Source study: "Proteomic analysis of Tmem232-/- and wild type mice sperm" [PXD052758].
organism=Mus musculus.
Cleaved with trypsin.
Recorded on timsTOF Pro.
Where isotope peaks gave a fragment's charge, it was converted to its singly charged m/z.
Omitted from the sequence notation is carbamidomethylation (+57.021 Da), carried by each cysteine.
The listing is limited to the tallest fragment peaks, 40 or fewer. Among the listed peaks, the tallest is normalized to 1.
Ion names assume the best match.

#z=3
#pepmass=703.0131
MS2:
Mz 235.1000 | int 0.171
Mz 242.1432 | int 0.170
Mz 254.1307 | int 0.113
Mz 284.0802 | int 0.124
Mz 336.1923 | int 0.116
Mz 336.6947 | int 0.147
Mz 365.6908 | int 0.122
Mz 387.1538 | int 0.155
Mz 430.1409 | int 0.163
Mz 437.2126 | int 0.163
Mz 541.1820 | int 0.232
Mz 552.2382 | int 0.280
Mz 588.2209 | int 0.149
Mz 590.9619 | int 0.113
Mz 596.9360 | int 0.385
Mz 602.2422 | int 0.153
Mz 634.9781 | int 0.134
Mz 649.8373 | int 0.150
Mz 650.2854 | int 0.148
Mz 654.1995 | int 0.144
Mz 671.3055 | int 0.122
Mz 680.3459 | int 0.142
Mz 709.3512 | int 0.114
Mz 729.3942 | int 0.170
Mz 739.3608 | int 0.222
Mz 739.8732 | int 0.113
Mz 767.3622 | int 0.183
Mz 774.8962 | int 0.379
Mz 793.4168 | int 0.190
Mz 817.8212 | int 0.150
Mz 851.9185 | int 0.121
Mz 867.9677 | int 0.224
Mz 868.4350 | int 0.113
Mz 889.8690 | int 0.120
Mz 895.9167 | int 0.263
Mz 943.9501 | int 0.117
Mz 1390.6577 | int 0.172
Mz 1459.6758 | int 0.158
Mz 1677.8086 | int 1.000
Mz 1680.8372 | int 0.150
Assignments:
- 437.2126: y3
- 552.2382: y4
- 680.3459: y5
- 793.4168: y6
- 739.3608: y12++
- 774.8962: y13++
- 1677.8086: y14
Sequence: STLQEANDILNN(+0.98)LKDFDR
Match probability: 45%
Could also be: STLQEAN(+0.98)DILNNLKDFDR (25%); STLQEANDILN(+0.98)NLKDFDR (15%)
From protein: Laminin subunit gamma-1 (Lamc1, P02468) | Protein positions: 1356-1373 | Taxon: Mus musculus | Precursor neutral mass: 2106.017 Da